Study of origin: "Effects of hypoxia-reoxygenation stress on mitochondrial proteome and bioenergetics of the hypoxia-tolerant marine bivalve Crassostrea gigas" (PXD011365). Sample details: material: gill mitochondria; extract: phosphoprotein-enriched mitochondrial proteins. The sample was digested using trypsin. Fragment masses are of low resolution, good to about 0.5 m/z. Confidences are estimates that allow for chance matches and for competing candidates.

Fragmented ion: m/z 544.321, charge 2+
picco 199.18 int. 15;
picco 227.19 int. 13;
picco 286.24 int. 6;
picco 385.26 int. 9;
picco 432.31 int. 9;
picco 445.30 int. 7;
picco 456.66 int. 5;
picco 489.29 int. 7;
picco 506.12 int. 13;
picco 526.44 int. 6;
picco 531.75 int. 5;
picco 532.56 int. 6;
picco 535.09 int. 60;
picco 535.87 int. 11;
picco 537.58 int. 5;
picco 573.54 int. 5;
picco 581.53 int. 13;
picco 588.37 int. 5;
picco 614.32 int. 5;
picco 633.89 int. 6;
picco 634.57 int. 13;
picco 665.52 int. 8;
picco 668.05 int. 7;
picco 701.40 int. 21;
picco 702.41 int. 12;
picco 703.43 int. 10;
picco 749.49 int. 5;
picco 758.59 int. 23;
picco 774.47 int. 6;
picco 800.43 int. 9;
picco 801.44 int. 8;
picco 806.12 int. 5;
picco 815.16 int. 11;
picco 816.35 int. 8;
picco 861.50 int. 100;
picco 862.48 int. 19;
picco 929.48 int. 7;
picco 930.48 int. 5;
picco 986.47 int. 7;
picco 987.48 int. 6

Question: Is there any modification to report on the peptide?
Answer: No modification to report.

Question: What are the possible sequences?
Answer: {"LISADVTGLAK": 0.99}

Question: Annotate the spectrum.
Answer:
y5	489.29
y6	588.37
y7	703.43
y8	774.47
y9	861.50
b2	227.19
b4	385.26
a2	199.18
a3	286.24
precursor-H2O^2+	535.09
y9 isotope	862.48

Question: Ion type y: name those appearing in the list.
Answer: y5, y6, y7, y8 and y9.

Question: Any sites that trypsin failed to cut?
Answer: No, none.

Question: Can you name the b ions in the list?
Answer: b2 and b4.